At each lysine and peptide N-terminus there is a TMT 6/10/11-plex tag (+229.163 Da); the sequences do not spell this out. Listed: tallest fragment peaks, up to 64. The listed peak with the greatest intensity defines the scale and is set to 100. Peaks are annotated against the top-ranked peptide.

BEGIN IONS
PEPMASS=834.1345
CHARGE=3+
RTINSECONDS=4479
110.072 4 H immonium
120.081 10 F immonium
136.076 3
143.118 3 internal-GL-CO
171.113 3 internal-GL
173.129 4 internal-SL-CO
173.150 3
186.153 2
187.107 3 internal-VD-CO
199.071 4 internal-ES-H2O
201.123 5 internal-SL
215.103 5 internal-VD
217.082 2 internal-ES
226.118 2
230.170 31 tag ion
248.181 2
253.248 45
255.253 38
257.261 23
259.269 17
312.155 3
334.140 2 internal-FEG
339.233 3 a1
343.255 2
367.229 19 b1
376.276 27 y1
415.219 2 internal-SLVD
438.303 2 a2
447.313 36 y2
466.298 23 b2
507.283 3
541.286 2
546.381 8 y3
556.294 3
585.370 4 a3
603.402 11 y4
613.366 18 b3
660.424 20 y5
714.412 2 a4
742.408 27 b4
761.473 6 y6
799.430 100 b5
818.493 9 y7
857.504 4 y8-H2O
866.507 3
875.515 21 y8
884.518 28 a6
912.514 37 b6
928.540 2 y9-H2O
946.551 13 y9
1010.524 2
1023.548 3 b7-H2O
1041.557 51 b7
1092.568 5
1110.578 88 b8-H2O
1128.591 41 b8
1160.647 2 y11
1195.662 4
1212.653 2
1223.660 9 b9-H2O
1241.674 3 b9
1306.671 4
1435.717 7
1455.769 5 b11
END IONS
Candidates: {"HVFEGLESLVDVAGGTGGVAK": "high"}
Modifications: only the fixed ones; Precursor mass error: +3.1 ppm; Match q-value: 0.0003; Residues the ladder does not order: none

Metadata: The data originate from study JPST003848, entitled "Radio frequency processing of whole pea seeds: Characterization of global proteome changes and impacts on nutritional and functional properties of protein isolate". The biological material was derived from Lathyrus oleraceus subsp. oleraceus. Sample details: material: seed protein isolate. The protein sample was treated with trypsin for digestion. Instrument: Q Exactive.